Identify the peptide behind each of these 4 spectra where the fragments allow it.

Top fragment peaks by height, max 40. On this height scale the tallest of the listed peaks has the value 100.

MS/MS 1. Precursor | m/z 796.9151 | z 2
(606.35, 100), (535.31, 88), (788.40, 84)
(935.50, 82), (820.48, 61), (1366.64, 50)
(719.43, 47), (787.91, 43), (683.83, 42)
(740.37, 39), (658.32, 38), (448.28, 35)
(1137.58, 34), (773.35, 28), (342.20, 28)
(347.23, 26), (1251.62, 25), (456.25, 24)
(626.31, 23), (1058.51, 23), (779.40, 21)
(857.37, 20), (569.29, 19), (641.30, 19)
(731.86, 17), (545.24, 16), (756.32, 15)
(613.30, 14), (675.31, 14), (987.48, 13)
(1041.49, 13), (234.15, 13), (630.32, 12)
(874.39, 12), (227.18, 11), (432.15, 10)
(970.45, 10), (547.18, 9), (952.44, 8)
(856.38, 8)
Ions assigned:
y2 +SK: 234.15
y3 +L: 347.23
y4 +T: 448.28
y5 +S: 535.31
y6 +A: 606.35
y7 +L: 719.43
y8 +T: 820.48
y9 +D: 935.50
y10 +W(+15.99): 1137.58
y10^2: 569.29
y11 +N: 1251.62
y11^2: 626.31
y12 +D: 1366.64
y12^2: 683.83
y13^2 +L: 740.37
b2 +LL: 227.18
b3 +D: 342.20
b4 +N: 456.25
b5 +W(+15.99): 658.32
b6 +D: 773.35
b7 +T: 874.39
b8 +L: 987.48
b9 +A: 1058.51
y12-NH3^2: 675.31
y13-NH3^2: 731.86
b5-NH3: 641.30
b6-NH3: 756.32
b7-H2O: 856.38
b7-NH3: 857.37
b8-NH3: 970.45
b9-NH3: 1041.49
a5: 630.32
p-H2O^2: 787.91
p-NH3^2: 788.40
internal DNW(+15.99): 432.15
internal LDNW(+15.99): 545.24
internal DNW(+15.99)D: 547.18
Shortlist:
- LLDNW(+15.99)DTLASTLSK (90%)
Theoretical neutral mass: 1591.8094 Da
Explained intensity: 96%
Residues the ladder does not order: S13-K14

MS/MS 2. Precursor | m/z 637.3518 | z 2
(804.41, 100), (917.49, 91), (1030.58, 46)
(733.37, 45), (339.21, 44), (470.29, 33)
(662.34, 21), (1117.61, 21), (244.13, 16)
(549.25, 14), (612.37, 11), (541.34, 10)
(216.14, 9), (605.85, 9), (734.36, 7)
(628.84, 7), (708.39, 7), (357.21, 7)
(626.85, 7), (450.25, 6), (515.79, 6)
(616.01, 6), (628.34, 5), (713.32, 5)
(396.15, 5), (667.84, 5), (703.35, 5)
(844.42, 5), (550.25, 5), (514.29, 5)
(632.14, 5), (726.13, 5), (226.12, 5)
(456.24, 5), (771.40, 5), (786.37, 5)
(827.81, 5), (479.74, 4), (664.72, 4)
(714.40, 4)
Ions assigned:
y5: 549.25
y6 +I: 662.34
y7 +A: 733.37
y8 +A: 804.41
y9 +L: 917.49
y10 +I: 1030.58
y10^2: 515.79
y11 +S: 1117.61
b2 +(+57.02)-VS: 244.13
b3 +I: 357.21
b4 +L: 470.29
b5 +A: 541.34
b6 +A: 612.37
y9-H2O^2: 450.25
b2-H2O: 226.12
b3-H2O: 339.21
a2: 216.14
p-H2O^2: 628.34
p-NH3^2: 628.84
Shortlist:
- (+57.02)-VSILAAIDEASK (80%)

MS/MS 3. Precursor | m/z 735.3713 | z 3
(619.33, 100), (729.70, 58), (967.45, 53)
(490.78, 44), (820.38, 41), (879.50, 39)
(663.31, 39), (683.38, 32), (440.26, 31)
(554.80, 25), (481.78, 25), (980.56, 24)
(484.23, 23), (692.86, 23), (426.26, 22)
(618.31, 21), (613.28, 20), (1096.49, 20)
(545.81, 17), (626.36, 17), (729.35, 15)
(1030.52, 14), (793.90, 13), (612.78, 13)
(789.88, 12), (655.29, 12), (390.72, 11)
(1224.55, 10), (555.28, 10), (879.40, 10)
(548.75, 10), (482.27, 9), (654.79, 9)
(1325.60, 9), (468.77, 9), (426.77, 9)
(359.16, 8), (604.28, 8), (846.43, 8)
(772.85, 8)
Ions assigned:
y5: 618.31
y6 +W(+15.99): 820.38
y7 +F: 967.45
y7^2: 484.23
y8 +E: 1096.49
y8^2: 548.75
y9 +Q: 1224.55
y9^2: 612.78
y10 +T: 1325.60
y10^2: 663.31
y13^2 +GPV: 789.88
y14^2 +L: 846.43
b5: 626.36
b6 +G: 683.38
b7^2 +P: 390.72
b8 +V: 879.50
b8^2: 440.26
b9 +T: 980.56
b9^2: 490.78
b10^2 +Q: 554.80
b11^2 +E: 619.33
b12^2 +F: 692.86
b13^2 +W(+15.99): 793.90
y9-NH3^2: 604.28
y10-NH3^2: 654.79
b9-H2O^2: 481.78
b9-NH3^2: 482.27
b10-H2O^2: 545.81
p-H2O^3: 729.35
p-NH3^3: 729.70
internal TQE: 359.16
internal PVTQE: 555.28
y10-NH3^2 13C: 655.29
Shortlist:
- VREQLGPVTQEFW(+15.99)DNLEK (90%)
Theoretical neutral mass: 2203.0909 Da
Explained intensity: 90%
Residues the ladder does not order: V1-Q4, D14-K18

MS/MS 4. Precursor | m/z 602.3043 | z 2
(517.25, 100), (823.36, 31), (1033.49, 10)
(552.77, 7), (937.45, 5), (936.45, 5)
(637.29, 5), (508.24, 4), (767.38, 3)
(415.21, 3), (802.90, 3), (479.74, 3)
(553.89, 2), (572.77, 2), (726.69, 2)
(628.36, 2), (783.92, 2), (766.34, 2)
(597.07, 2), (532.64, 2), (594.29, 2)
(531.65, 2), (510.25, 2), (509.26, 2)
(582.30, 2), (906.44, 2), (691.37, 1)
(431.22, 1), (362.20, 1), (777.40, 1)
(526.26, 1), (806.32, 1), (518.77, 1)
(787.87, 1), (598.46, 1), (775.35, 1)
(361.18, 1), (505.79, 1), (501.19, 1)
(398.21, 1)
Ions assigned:
y3 +REG: 361.18
y4 +F: 508.24
y5 +E: 637.29
y6 +E: 766.34
y7 +G: 823.36
y8 +L: 936.45
y9 +P: 1033.49
y9^2: 517.25
y10^2 +A: 552.77
y7-NH3: 806.32
y8 13C: 937.45
Shortlist:
- VAPLGEEFREG (99%)
Theoretical neutral mass: 1202.5932 Da
Explained intensity: 77%
Residues the ladder does not order: R9-G11

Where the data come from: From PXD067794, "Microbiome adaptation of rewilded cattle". The material is from Bos taurus. Conditions of this sample: material: feces; setting: rewilded free-ranging herd, forest and coastal foraging; extract: microbial cell protein, in-gel tryptic digest. The proteins had been digested by trypsin. The instrument was timsTOF Pro.